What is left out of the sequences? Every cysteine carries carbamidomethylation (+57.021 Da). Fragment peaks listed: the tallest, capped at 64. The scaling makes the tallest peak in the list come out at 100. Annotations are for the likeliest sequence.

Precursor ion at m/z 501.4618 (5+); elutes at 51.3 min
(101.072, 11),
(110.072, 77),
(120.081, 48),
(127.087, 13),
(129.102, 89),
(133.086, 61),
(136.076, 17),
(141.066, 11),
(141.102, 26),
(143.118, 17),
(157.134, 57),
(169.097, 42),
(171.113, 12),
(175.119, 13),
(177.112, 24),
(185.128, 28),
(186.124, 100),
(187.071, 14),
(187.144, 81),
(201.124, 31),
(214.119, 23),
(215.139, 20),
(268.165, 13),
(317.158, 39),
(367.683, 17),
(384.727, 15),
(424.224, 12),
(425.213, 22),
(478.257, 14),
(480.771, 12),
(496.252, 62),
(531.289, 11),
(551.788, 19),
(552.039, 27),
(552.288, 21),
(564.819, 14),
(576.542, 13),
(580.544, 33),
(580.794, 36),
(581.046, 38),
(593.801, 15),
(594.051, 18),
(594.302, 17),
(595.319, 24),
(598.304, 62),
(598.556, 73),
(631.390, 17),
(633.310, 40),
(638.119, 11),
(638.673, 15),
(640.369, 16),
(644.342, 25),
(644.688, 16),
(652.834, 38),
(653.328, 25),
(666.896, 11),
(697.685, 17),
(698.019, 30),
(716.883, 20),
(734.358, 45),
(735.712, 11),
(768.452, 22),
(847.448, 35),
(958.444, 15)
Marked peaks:
110.072,immonium H
120.081,immonium F
136.076,immonium Y
157.134,a2
175.119,y1
185.128,b2
317.158,y5^2+
367.683,y6^2+
424.224,y7^2+
425.213,y3
478.257,y13^3+
480.771,y8^2+
496.252,y4
531.289,y9^2+
595.319,y11^2+
633.310,y5
644.342,y17^3+
652.834,y12^2+
697.685,y18^3+
698.019,y18^3+ isotope
716.883,y13^2+
734.358,y6
847.448,y7
958.444,b8
Matches: {"IADLCHTFIKDGATILTHAYSR": "99%"}
PTMs: only the fixed ones | Monoisotopic mass: 2502.2689 Da | Precursor error: +1.5 ppm | Matched intensity: 39% | Source protein: Translation initiation factor eIF2B subunit alpha (EIF2B1, Q14232) | Position in protein: 111-132 | Taxon: Homo sapiens | Precursor neutral mass: 2502.273 Da | Order taken from the database: I1-A2, D3-L4, H6-F8, G12-A13, Y20-S21

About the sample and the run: Sample species: Homo sapiens. The peptides result from digestion with trypsin. Note that fragmentation was by HCD.